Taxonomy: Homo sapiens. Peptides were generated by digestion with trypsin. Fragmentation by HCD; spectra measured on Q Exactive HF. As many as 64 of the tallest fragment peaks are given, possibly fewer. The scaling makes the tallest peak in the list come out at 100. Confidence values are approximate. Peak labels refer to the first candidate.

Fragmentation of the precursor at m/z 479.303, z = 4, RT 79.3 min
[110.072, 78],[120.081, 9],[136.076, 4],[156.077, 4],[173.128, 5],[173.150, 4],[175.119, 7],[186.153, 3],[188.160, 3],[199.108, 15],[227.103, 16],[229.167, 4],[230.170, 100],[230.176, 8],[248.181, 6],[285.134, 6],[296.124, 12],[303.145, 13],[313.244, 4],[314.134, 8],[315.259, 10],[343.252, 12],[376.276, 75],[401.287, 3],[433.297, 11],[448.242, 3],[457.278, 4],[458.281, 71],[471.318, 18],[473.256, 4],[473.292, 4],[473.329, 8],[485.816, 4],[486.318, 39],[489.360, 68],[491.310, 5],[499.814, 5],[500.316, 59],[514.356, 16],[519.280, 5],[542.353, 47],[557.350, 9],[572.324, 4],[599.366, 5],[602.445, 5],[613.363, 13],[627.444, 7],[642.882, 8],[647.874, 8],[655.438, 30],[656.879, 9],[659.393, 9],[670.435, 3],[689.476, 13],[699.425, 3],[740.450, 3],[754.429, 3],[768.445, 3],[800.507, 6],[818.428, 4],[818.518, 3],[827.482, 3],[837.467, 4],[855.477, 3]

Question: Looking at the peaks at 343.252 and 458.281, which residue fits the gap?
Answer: A gap of 115.029 fits aspartate (D), residue mass 115.027.

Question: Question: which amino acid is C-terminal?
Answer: It is lysine (K).

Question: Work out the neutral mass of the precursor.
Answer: Taking the proton mass 1.00728 off the m/z and then multiplying by 4 gives 1913.183 Da.

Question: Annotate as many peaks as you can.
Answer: 376.276 is y1 | 489.360 is y2 | 602.445 is y3 | 689.476 is y4 | 818.518 is y5 | 343.252 is b1 | 458.281 is b2 | 500.316 is b5^2 | 613.363 is b7^2 | 656.879 is b8^2 | 800.507 is y5-H2O | 491.310 is b5-H2O^2 | 647.874 is b8-H2O^2 | 315.259 is a1 | 199.108 is internal PE-CO | 227.103 is internal PE | 296.124 is internal PES-H2O | 314.134 is internal PES | 542.353 is internal PSK(tmt) | 768.445 is internal PSK(tmt)PE | 855.477 is internal PSK(tmt)PES | 230.170 is intact tag

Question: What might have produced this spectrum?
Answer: (tmt)-IDPSK(tmt)PESILK(tmt)
Confidence in the match: near certain, 99%

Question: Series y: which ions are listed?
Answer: y1, y2, y3, y4 and y5.